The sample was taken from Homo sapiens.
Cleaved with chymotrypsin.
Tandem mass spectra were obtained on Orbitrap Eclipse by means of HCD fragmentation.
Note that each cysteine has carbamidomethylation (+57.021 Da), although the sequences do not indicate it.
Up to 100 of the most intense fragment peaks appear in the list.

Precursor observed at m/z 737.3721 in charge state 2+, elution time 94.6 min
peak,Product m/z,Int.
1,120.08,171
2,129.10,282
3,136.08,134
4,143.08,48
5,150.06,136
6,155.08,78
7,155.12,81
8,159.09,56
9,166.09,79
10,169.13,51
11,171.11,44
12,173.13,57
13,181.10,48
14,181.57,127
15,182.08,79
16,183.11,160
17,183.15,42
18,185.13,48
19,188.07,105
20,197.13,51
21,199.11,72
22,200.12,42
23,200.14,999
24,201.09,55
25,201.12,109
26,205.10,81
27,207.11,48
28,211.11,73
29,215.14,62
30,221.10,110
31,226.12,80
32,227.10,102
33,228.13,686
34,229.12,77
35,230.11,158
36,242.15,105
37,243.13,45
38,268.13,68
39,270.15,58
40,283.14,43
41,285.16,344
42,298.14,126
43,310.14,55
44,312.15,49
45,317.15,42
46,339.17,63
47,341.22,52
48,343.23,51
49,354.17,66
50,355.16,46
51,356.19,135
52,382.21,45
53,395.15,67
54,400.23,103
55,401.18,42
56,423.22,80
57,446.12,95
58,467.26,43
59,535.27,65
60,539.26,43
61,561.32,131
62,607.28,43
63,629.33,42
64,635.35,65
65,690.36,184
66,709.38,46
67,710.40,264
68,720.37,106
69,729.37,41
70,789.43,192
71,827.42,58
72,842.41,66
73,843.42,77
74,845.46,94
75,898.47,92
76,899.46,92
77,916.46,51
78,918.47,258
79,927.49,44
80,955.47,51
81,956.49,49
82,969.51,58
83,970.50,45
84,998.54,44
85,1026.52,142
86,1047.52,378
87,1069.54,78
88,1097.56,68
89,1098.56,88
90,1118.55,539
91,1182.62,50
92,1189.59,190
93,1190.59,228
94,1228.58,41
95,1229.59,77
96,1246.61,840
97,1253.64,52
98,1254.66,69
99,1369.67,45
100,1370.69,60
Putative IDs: {"NLGAAEEVERLAAM": "secure"}
Molecular formula: C61H104N18O22S
Calculated mass: 1472.7293 Da
Explained intensity: 54%
Bonds covered: 12 of 13
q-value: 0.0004
Species: Homo sapiens
Measured neutral mass: 1472.730 Da
Order taken from the database: N1-L2
Fragment ions: 143.08 (int AA); 150.06 (y1); 171.11 (int LG); 185.13 (int LA); 200.14 (a2); 201.09 (int AE); 201.12 (int EV-CO); 211.11 (b2-NH3); 221.10 (y2); 228.13 (b2); 229.12 (int EV); 242.15 (int LGA); 268.13 (b3-NH3); 285.16 (b3); 339.17 (b4-NH3); 356.19 (b4); 535.27 (b10++); 561.32 (y5); 690.36 (y6); 789.43 (y7); 918.47 (y8); 1047.52 (y9); 1069.54 (b10); 1118.55 (y10); 1182.62 (b11); 1189.59 (y11); 1190.59 (y11 13C); 1229.59 (y12-NH3); 1246.61 (y12); 1253.64 (b12)